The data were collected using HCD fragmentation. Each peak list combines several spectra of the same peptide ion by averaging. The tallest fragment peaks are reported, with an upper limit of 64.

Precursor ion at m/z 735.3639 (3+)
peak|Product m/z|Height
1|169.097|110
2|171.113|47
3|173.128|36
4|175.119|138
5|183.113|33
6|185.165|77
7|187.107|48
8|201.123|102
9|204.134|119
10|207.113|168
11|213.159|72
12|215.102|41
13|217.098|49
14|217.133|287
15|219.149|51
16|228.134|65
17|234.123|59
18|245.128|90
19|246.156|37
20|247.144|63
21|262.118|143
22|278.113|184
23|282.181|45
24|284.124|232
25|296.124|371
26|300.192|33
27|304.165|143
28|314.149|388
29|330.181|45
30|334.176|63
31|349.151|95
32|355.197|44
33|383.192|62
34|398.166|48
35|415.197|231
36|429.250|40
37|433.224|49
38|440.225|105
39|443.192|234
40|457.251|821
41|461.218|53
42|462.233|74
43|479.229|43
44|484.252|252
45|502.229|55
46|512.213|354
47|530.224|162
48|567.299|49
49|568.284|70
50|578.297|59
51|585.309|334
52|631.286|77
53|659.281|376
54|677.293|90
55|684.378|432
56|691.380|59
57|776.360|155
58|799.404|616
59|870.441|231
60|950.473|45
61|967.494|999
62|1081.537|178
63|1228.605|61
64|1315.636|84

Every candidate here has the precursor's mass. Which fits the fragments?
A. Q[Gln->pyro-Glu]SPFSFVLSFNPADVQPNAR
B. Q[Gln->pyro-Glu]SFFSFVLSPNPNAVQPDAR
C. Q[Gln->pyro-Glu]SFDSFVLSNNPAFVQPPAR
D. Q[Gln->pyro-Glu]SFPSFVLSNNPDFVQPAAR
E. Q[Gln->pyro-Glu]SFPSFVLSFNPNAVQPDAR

Q[Gln->pyro-Glu]SPFSFVLSFNPADVQPNAR, labeled A. Matching b and y ions: 17 for A, 6 for B, 2 for C, 8 for D and 12 for E.

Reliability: 99%
Identified fragments: 175.119 (y1) | 246.156 (y2) | 457.251 (y4) | 585.309 (y5) | 684.378 (y6) | 799.404 (y7) | 870.441 (y8) | 967.494 (y9) | 484.252 (y9(2+)) | 1081.537 (y10) | 1228.605 (y11) | 1315.636 (y12) | 296.124 (b3) | 443.192 (b4) | 530.224 (b5) | 677.293 (b6) | 776.360 (b7) | 440.225 (y4-NH3) | 568.284 (y5-NH3) | 334.176 (y6-NH3(2+)) | 950.473 (y9-NH3) | 278.113 (b3-H2O) | 512.213 (b5-H2O) | 659.281 (b6-H2O) | 415.197 (a4) | 502.229 (a5) | 169.097 (int PA) | 173.128 (int LS-CO) | 183.113 (int LS-H2O) | 185.165 (int VL-CO) | 187.107 (int DV-CO) | 201.123 (int LS) | 213.159 (int VL) | 215.102 (int DV) | 217.133 (int PF-CO) | 219.149 (int FV-CO) | 228.134 (int VQ) | 234.123 (int FN-CO) | 245.128 (int PF) | 247.144 (int FV) | 262.118 (int FN) | 282.181 (int VLS-H2O) | 284.124 (int PAD) | 300.192 (int VLS) | 349.151 (int SFN) | 383.192 (int PADV) | 398.166 (int NPAD) | 462.233 (int LSFN) | 479.229 (int PFSF) | 578.297 (int PFSFV) | 691.380 (int PFSFVL)